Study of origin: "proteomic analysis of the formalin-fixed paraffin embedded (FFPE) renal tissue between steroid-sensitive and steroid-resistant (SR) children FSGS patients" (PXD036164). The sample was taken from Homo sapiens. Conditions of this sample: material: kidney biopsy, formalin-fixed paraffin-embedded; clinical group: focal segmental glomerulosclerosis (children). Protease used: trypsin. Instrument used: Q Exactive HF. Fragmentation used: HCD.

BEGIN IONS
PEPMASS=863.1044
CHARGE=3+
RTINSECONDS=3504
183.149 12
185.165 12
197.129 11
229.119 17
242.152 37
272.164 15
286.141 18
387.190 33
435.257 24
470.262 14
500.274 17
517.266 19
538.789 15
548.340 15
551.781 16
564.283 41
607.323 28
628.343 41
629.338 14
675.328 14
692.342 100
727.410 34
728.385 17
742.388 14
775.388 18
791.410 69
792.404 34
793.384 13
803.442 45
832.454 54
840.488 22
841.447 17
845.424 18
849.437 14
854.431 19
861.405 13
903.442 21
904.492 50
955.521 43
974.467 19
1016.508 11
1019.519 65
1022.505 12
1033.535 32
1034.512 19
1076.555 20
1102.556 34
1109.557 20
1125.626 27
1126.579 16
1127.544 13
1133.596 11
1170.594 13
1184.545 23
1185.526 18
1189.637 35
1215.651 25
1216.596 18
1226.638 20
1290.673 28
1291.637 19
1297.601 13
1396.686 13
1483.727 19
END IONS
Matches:
1) LQVEHPVTEC[+47.9847]ITGLDLVQEM[+15.9949]IR, fairly high, 90%
Molecular formula: C109H183N29O39S2
Error: +9.4 ppm
Matched intensity: 51%
Bonds covered: 13 of 21
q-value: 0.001
Measured neutral mass: 2586.291 Da
Order not fixed by the main ion series: L1-Q2, V3-E4, P6-V7, G13-L14, D15-L16, E19-R22
Interpreted peaks: 564.283: y4 | 692.342: y5 | 791.410: y6 | 1019.519: y8 | 1189.637: y10 | 1290.673: y11 | 242.152: b2 | 470.262: b4 | 607.323: b5 | 803.442: b7 | 904.492: b8 | 1033.535: b9 | 517.266: b9(2+) | 1184.545: b10 | 1297.601: b11 | 628.343: y5-CH4SO | 727.410: y6-CH4SO | 955.521: y8-CH4SO | 1125.626: y10-CH4SO | 1016.508: b9-NH3 | 286.141: int. GLD | 387.190: int. TGLD